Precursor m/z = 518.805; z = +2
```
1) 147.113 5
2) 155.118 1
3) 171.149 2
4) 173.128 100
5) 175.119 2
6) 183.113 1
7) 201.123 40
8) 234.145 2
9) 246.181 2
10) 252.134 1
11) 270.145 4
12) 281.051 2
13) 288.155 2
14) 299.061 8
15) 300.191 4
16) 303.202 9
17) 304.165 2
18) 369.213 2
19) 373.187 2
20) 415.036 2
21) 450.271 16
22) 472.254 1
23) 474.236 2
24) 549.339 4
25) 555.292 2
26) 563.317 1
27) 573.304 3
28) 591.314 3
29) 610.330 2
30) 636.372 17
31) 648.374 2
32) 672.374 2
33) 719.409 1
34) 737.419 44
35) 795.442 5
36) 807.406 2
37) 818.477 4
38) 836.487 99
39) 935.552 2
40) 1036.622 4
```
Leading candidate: TVVTSVFGVK
Assignment confidence: confident, 99%
Close rivals: none
Modified residues: none; Monoisotopic mass: 1035.5964 Da; Explained intensity: 88%; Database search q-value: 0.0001; Source protein: Isoleucine--tRNA ligase, cytoplasmic (Iars1, Q8BU30); Residues whose order the peaks leave open: none
Labelled peaks:
* 173.128 = a2
* 836.487 = y8
* 737.419 = y7
* 201.123 = b2
* 636.372 = y6
* 450.271 = y4
* 303.202 = y3
* 147.113 = y1
* 818.477 = y8-H2O
* 270.145 = VTS-H2O internal
* 549.339 = y5
* 300.191 = b3
* 935.552 = y9
* 246.181 = y2
* 288.155 = VTS internal
* 369.213 = y7 2+
* 304.165 = VFG internal
* 183.113 = b2-H2O
* 719.409 = y7-H2O

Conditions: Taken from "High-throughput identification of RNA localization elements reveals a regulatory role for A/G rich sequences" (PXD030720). The sample under study is from Mus musculus. Conditions of this sample: material: RNA pull-down eluate from differentiated neuronal cell lysate; extract: desthiobiotinylated RNA affinity purification. The proteins had been digested by trypsin. For these measurements the instrument was Q Exactive HF. Peaks come from MaxQuant's processed lists, in which most multiply charged fragments are given as 1+.